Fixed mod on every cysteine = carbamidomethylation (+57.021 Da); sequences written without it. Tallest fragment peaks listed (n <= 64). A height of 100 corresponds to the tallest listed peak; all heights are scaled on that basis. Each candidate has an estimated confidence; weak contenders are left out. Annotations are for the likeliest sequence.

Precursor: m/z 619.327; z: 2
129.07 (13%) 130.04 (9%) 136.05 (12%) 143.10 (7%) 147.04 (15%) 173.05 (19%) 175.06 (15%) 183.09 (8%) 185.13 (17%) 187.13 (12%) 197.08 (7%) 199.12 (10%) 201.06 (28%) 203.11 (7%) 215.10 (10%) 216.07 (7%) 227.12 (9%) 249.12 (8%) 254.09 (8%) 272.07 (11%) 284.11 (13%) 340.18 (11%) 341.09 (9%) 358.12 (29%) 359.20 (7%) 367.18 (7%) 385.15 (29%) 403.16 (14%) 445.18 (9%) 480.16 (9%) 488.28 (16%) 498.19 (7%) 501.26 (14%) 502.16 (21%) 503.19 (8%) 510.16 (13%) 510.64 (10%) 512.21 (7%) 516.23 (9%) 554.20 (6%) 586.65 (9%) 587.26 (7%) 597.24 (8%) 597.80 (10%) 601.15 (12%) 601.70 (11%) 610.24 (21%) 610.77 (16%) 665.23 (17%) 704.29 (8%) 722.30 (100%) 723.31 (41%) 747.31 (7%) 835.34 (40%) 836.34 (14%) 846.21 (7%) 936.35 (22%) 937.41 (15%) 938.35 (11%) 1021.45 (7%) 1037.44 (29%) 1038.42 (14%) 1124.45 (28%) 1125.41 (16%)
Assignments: 147.04 y(1) +K; 358.12 y(3) +PN; 445.18 y(4) +S; 502.16 y(5) +G; 665.23 y(6) +Y; 722.30 y(7) +G; 835.34 y(8) +I; 936.35 y(9) +T; 1037.44 y(10) +T; 201.06 b(2) +VT; 403.16 b(4) +TT; 516.23 b(5) +I; 129.07 y(1)-18; 340.18 y(3)-18; 704.29 y(7)-18; 183.09 b(2)-18; 284.11 b(3)-18; 385.15 b(4)-18; 498.19 b(5)-18; 173.05 a(2); 488.28 a(5); 610.24 prec-18^2; 136.05 imm(Y); 359.20 y(3) iso1; 503.19 y(5) iso1; 723.31 y(7) iso1; 836.34 y(8) iso1; 937.41 y(9) iso1; 1038.42 y(10) iso1
Best match: VTTTIGYGSPNK
Est. probability: 0.80
Competing matches: ISTTIGYGSPNK (confidence 0.10)
The evidence is split between these peptides.

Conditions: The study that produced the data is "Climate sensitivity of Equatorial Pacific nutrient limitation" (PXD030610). Conditions of this sample: organism: marine plankton community; material: filtered near-surface seawater particles. The protease here was trypsin. Instrument | Orbitrap Fusion. Fragments were measured at unit resolution, so match them within 0.5 m/z.